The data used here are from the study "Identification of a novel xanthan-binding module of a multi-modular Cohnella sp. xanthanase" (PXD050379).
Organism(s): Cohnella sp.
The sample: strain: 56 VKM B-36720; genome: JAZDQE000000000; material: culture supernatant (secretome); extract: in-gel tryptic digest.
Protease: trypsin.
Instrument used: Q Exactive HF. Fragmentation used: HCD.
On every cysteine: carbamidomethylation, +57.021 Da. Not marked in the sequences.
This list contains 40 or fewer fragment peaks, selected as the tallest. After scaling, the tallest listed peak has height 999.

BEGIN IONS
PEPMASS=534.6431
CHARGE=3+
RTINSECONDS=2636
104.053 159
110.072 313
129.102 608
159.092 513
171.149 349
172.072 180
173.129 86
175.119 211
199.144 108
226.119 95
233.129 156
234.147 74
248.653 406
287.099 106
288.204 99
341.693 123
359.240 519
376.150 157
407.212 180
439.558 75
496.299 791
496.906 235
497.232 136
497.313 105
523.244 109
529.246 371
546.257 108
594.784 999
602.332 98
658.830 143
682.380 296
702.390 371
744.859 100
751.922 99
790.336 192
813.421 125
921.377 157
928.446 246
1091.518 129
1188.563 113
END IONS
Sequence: VVSINDEKASLVLSK
Probability: 90%
Theoretical neutral mass: 1600.9036 Da
Matched intensity: 18%
Bonds covered: 4 of 14
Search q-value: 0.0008
Observed mass: 1600.907 Da
Fragment ions: y1-H2O (129.102), a2 (171.149), b2 (199.144), y2 (234.147), y11(2+) (602.332), y13(2+) (702.390), y14(2+) (751.922)